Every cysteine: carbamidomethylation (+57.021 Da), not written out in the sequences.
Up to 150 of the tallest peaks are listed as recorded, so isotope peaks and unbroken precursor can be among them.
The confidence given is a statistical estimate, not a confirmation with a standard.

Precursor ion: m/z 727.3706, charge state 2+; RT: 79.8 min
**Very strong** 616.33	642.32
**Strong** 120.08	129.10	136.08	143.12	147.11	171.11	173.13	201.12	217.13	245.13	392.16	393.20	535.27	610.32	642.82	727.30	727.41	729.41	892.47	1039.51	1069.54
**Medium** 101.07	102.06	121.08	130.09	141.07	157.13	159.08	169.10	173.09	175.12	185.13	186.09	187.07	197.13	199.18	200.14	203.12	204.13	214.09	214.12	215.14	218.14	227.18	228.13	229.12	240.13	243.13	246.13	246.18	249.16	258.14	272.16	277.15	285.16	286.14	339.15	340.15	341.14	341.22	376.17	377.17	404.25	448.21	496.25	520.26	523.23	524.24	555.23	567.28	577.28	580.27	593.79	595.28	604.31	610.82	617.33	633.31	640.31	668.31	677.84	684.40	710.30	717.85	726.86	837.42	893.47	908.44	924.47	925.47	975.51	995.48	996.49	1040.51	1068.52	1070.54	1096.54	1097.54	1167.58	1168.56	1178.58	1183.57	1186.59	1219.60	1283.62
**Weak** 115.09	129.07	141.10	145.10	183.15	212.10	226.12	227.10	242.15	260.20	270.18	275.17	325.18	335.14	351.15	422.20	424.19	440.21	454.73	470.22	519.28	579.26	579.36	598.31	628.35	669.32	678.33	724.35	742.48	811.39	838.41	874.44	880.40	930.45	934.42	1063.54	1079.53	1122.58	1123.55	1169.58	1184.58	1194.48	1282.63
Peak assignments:
120.08,immonium F
121.08,immonium F 13C
129.10,y1-H2O
130.09,y1-NH3
136.08,immonium Y
143.12,a2
147.11,y1
171.11,b2
240.13,int. GTV-H2O
246.18,y2
258.14,int. GTV
404.25,y4
519.28,y5
520.26,y9 2+
555.23,int. PFM[Oxidation]Y
593.79,y10 2+
598.31,y6-H2O
610.32,y11-CH4SO 2+
610.82,y11-CH4SO 2+ 13C
616.33,y6
617.33,y6 13C
633.31,y11-H2O 2+
642.32,y11 2+
642.82,y11 2+ 13C
668.31,int. PFM[Oxidation]YL
669.32,int. PFM[Oxidation]YL 13C
677.84,y12 2+
678.33,y12 2+ 13C
729.41,y7
838.41,b7
892.47,y8
893.47,y8 13C
975.51,y9-CH4SO
1039.51,y9
1040.51,y9 13C
1122.58,y10-CH4SO
1168.56,y10-H2O
1186.59,y10
1283.62,y11
Putative peptide: VAPFM[Oxidation]YLPDGTVK [99%]
Mods: oxidation on M5 | Chemical formula: C68H104N14O19S | Theoretical neutral mass: 1452.7323 Da | Explained intensity: 42% | Bond coverage: 11 of 12 | Observed mass: 1452.727 Da | Order not shown by the fragments: G10-T11

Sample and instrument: The analysed material came from Marchantia polymorpha. Recorded for this sample: run type: fraction series; material: thallus with rhizoids; pooled conditions: Tak-1, Tak-2, Mpfer-1, Mpmri-1; extract: strong cation exchange fractionation; fraction: SCX fraction 6. Digestion of the proteins employed trypsin. Setup: Q Exactive Plus, HCD.